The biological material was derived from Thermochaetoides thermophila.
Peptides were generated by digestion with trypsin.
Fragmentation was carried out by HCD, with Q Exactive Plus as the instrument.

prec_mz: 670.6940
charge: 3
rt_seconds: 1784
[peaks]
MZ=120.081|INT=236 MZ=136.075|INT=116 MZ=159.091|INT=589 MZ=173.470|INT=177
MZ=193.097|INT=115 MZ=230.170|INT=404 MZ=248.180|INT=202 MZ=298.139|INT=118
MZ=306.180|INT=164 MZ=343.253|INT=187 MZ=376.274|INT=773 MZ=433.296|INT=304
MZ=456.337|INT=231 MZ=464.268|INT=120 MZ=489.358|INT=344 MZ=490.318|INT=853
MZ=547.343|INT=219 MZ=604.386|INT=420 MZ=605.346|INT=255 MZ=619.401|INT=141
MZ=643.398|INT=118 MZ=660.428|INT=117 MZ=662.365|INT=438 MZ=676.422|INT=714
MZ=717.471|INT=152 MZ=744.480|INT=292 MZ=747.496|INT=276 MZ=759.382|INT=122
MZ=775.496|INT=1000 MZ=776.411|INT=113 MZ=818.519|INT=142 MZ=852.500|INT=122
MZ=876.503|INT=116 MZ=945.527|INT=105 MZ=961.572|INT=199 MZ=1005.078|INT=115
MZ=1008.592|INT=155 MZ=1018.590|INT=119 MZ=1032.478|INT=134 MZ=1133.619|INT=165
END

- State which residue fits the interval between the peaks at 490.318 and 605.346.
  Taking the difference yields 115.028, in agreement with aspartate (D), residue mass 115.027.

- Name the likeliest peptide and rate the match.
  [+229.1629]-LIYGVWGDTNGDGGK[+229.1629]
P(correct): 0.99
Lower-ranked matches: n/a

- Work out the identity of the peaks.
  376.274 (y1); 433.296 (y2); 490.318 (y3); 605.346 (y4); 662.365 (y5); 776.411 (y6); 343.253 (b1); 456.337 (b2); 619.401 (b3); 676.422 (b4); 775.496 (b5); 961.572 (b6); 1018.590 (b7); 1133.619 (b8); 759.382 (y6-NH3); 1032.478 (y9-NH3); 747.496 (a5); 136.075 (imm. Y); 159.091 (imm. W); 230.170 (whole tag)

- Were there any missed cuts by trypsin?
  No missed cleavages.

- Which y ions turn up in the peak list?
  y1, y2, y3, y4, y5 and y6.

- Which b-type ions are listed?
  b1, b2, b3, b4, b5, b6, b7 and b8.

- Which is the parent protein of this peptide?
  Endo-chitosanase (CTHT_0036340, G0S7C3, Chaetomium thermophilum), residues 170 to 184.